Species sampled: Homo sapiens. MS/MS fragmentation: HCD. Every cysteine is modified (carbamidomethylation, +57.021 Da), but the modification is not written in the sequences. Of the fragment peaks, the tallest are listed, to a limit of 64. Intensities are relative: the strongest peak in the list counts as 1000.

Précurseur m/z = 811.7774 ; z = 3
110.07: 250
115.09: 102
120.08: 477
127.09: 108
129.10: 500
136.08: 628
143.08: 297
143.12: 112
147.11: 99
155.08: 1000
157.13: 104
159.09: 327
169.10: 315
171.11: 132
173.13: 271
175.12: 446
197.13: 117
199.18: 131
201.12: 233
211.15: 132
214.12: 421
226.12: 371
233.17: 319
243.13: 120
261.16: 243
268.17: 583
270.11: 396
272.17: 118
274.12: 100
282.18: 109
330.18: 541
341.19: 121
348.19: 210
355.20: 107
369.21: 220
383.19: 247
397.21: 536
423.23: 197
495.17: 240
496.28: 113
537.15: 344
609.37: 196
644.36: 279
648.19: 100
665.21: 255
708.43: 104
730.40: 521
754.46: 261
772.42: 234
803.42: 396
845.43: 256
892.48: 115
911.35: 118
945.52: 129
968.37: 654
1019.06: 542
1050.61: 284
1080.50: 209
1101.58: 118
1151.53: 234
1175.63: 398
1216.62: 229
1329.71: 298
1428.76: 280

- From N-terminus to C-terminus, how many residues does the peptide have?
  Length: 22 residues.

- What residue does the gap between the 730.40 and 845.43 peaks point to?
  A residue mass of 115.03, that of aspartate (D), matches the observed gap of 115.03.

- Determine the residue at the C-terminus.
  Arginine (R)

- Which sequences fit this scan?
  PGLEPGDIIIVLDQKDHAVFTR - 99%

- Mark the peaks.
  b2: 155.08
b3: 268.17
y18++: 1019.06
internal VFT-H2O: 330.18
b4: 397.21
y6: 730.40
imm F: 120.08
y1: 175.12
internal PGD: 270.11
y11: 1329.71
y12: 1428.76
y7: 845.43
imm H: 110.07
internal PGDI: 383.19
a4: 369.21
internal VFT: 348.19
internal PGDIII: 609.37
y9: 1101.58
b9: 892.48
internal PGDII: 496.28
a2: 127.09

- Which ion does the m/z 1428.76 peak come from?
  The peak at m/z 1428.76 is the ion y12, which here means the last 12 residues (VLDQKDHAVFTR), charge 1+.

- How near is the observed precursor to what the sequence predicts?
  From the calculated m/z, 811.7761, an error of +1.6 ppm follows.

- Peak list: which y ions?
  y1, y6, y7, y9, y11, y12 and y18.

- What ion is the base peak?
  Peak m/z 155.08 -> b2: the first 2 residues (PG), charge 1+.